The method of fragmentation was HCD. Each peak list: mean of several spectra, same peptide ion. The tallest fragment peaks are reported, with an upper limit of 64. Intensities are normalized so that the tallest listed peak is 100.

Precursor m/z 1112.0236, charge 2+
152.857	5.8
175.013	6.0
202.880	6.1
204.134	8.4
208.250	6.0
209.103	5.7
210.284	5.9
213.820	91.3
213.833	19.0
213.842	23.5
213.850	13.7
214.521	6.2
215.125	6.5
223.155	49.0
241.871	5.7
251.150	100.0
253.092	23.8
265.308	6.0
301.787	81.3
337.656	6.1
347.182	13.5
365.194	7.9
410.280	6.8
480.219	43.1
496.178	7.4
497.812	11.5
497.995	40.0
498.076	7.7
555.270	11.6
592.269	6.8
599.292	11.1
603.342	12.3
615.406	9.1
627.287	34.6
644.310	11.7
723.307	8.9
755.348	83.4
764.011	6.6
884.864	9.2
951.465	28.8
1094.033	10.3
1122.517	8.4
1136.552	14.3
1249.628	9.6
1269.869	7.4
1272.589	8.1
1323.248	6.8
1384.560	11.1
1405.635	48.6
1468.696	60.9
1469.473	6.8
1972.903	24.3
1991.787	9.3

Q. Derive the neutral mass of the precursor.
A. The value is 2222.033 Da, the product of (m/z − 1.00728) and 2.

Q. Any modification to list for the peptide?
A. Yes, it is modified: carbamidomethylation on C14.

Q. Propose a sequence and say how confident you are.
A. HLNDFQPVGQLTGC[Carbamidomethyl]THAAAW
Conf.: 0.99

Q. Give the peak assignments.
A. y5 at 555.270; y12 at 1272.589; y14 at 1468.696; y18 at 1972.903; b2 at 251.150; b3 at 365.194; b4 at 480.219; b5 at 627.287; b6 at 755.348; b8 at 951.465; b10 at 1136.552; b11 at 1249.628; a2 at 223.155; a5 at 599.292; internal-HA at 209.103

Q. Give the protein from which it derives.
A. Sulfur carrier protein FdhD (fdhD, P32177), residues 156 to 175.

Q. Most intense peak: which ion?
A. It is b2 at m/z 251.150: the first 2 residues (HL), charge 1+.